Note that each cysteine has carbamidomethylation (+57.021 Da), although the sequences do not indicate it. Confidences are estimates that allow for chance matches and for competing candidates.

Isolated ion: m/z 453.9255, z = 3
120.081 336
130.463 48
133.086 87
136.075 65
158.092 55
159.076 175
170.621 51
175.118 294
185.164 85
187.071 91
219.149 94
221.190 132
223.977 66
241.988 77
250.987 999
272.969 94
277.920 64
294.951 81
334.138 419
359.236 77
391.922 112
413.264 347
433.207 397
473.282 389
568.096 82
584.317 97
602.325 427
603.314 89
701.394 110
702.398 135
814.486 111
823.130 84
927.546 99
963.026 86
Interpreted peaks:
120.081  Imm-F
158.092  y1-NH3
159.076  a2
175.118  y1
187.071  b2
334.138  b3
359.236  y3
433.207  b4
473.282  y4
584.317  y5-H2O
602.325  y5
701.394  y6
Match: DAFVILVENALR, confident, 99%
Modified residues: none
Mass error: -0.8 ppm
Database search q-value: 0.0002
Neutral mass: 1358.755 Da
Order not fixed by the main ion series: D1-A2, A10-L11

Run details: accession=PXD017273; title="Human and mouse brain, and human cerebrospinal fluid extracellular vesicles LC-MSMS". The study's record names Homo sapiens and Mus musculus. CSF EVs isolated with MagCapture Exosome Isolation Kit PS; short SDS-PAGE run, in-gel trypsin digestion; NanoAcquity nanoLC on Magic C18AQ, 60 min gradient; Q Exactive positive ESI, top-10 DDA HCD. Sample details: material: cerebrospinal fluid extracellular vesicles; extract: phosphatidylserine affinity capture (MagCapture), in-gel digestion. Protease for the digest: trypsin. Fragmentation by HCD; spectra measured on Q Exactive HF.